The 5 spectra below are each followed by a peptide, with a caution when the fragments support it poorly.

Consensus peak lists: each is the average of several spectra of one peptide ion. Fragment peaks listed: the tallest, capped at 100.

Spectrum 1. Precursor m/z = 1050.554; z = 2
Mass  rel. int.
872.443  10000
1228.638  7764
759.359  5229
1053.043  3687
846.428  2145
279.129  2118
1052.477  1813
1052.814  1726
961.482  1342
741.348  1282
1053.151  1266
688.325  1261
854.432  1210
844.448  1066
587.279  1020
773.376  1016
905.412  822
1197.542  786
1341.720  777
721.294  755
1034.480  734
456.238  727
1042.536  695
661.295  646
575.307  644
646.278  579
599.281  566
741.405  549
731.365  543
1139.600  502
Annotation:
575.307 y5
961.482 y9
1228.638 y12
1341.720 y13
456.238 b5
587.279 b6
688.325 b7
759.359 b8
872.443 b9
1139.600 b12
741.348 b8-H2O
854.432 b9-H2O
731.365 a8
844.448 a9
Best match: VIGGEMTAIPGISDAIEGTIR
Reliability: 90%

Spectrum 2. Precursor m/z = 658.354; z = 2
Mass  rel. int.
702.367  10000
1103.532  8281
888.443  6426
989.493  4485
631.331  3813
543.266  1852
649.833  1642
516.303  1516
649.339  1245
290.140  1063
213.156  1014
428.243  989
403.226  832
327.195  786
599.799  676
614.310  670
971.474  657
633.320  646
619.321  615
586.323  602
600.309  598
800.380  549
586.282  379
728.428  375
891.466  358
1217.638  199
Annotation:
290.140 y2
403.226 y3
516.303 y4
631.331 y5
702.367 y6
888.443 y7
989.493 y8
1103.532 y9
213.156 b2
327.195 b3
428.243 b4
800.380 b7
971.474 y8-H2O
543.266 y9-H2O(2+)
599.799 y10-H2O(2+)
649.339 precursor-H2O(2+)
649.833 precursor-NH3(2+)
600.309 y10-H2O(2+) iso1
Best match: VINTWADIIN[+0.9840]R
Reliability: 99%
Organism: Zea mays

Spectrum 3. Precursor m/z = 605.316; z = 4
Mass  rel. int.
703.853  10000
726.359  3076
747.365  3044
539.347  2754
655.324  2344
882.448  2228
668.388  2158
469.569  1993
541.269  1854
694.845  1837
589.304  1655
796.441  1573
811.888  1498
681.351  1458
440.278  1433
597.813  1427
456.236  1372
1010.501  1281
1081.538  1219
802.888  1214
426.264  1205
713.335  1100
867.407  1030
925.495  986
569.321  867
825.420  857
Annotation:
589.304 y5
726.359 y6
825.420 y7
882.448 y8
1010.501 y9
1081.538 y10
541.269 y10(2+)
597.813 y11(2+)
655.324 y12(2+)
703.853 y13(2+)
469.569 y13(3+)
747.365 y14(2+)
811.888 y15(2+)
426.264 b4
539.347 b5
668.388 b6
796.441 b7
925.495 b8
694.845 y13-H2O(2+)
802.888 y15-H2O(2+)
867.407 y16-NH3(2+)
440.278 int LVNI
456.236 int VNIE
Best match: VLVNIEQQ[+0.9840]SPDIAQGVHGHFTK
Reliability: 85%
Close rivals: VLVNIEQ[+0.9840]QSPDIAQGVHGHFTK 10%
These differ only in where the modification sits.

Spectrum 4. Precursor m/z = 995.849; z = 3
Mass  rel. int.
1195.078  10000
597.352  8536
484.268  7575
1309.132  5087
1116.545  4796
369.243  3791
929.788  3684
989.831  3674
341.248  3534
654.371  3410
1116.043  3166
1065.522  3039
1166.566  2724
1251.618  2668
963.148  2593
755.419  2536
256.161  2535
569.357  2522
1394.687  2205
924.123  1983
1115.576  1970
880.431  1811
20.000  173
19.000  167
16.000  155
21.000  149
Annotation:
1065.522 y22(2+)
1116.043 y23(2+)
1166.566 y24(2+)
1195.078 y25(2+)
1251.618 y26(2+)
1309.132 y27(2+)
929.788 y29(3+)
256.161 b3
369.243 b4
484.268 b5
597.352 b6
654.371 b7
755.419 b8
341.248 a4
569.357 a6
989.831 precursor-H2O(3+)
1116.545 y23(2+) iso1
Best match: VVGIDLGTTNSAVAAMEGGKPTVVTNAEGAR
Reliability: 60%

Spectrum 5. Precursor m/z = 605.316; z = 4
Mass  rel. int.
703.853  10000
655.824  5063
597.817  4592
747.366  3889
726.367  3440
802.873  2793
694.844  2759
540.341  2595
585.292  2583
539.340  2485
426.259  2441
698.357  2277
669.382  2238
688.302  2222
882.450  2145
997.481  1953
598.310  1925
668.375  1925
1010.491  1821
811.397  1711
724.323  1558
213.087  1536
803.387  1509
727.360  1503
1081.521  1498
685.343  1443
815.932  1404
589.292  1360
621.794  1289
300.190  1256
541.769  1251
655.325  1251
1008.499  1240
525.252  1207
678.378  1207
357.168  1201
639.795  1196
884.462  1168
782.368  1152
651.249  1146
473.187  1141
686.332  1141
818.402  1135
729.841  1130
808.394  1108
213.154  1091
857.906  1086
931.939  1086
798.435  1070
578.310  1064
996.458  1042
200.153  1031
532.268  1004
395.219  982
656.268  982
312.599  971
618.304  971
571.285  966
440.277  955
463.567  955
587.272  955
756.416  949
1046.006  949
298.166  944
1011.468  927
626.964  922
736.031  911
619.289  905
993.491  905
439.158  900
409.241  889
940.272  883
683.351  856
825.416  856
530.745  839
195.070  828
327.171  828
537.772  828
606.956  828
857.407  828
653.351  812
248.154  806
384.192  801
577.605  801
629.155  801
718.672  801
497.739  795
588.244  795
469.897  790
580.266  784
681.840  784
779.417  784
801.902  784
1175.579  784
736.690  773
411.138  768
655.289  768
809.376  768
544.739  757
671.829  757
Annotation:
248.154 y2
395.219 y3
532.268 y4
589.292 y5
726.367 y6
825.416 y7
882.450 y8
1010.491 y9
1081.521 y10
597.817 y11(2+)
655.325 y12(2+)
703.853 y13(2+)
747.366 y14(2+)
811.397 y15(2+)
736.031 y20(3+)
213.154 b2
426.259 b4
539.340 b5
668.375 b6
724.323 b20(3+)
571.285 y5-H2O
808.394 y7-NH3
993.491 y9-NH3
694.844 y13-H2O(2+)
802.873 y15-NH3(2+)
931.939 y17-NH3(2+)
409.241 b4-NH3
779.417 b7-H2O
357.168 int NIE
440.277 int LVNI
525.252 int PDIAQ
598.310 y11(2+) iso1
727.360 y6 iso1
803.387 y15-NH3(2+) iso1
Best match: VLVNIEQ[+0.9840]QSPDIAQGVHGHFTK
Reliability: 70%
Close rivals: VLVN[+0.9840]IEQQSPDIAQGVHGHFTK 20%; VLVNIEQQ[+0.9840]SPDIAQGVHGHFTK 5%
These differ only in where the modification sits.

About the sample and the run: The sample originates from Zea mays. Fragment ions were generated by CID.